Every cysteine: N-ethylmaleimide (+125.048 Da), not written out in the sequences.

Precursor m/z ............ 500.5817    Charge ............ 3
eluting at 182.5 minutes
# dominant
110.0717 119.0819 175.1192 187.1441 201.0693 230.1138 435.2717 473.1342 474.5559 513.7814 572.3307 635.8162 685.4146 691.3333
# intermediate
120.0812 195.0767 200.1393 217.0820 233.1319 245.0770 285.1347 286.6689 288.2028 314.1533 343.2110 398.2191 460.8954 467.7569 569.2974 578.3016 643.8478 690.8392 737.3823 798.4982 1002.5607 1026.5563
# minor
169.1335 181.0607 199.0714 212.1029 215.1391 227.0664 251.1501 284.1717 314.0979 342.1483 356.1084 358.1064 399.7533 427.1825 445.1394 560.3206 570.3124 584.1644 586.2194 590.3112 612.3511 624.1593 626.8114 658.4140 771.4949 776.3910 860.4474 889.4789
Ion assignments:
175.12,y1 +R
288.20,y2 +L
435.27,y3 +F
572.33,y4 +H
286.67,y4^2+
685.41,y5 +L
343.21,y5^2+
798.50,y6 +I
399.75,y6^2+
1026.56,y7 +C
513.78,y7^2+
578.30,y8^2+ +E
635.82,y9^2+ +D
230.11,b2 +TQ
569.30,y8-H2O^2+
626.81,y9-H2O^2+
690.84,y10-H2O^2+
691.33,y10-NH3^2+
212.10,b2-H2O
217.08,int(DE-CO)
227.07,int(DE-H2O)
245.08,int(DE)
251.15,int(LH)
285.13,int(HF)
314.15,int(CI-CO)
342.15,int(CI)
358.11,int(EC)
398.22,int(LHF)
473.13,int(DEC)
586.22,int(DECI)
110.07,immonium H
120.08,immonium F
Proposed peptide: TQDECILHFLR
How sure: 99%
Modified residues: only the fixed ones
Elemental formula: C66H102N18O20S
Calculated monoisotopic mass: 1498.7238 Da
Bonds covered: 9 of 10
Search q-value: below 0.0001
Species: Drosophila melanogaster
Order taken from the database: T1-Q2

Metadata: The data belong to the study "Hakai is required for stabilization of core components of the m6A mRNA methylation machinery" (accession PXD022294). Sample: Drosophila melanogaster. Sample conditions: strain: S2R+; material: cells; genotype: control knockdown (lacZ dsRNA). The digestion used trypsin. The measurements used Q Exactive Plus as the mass spectrometer and HCD for fragmentation.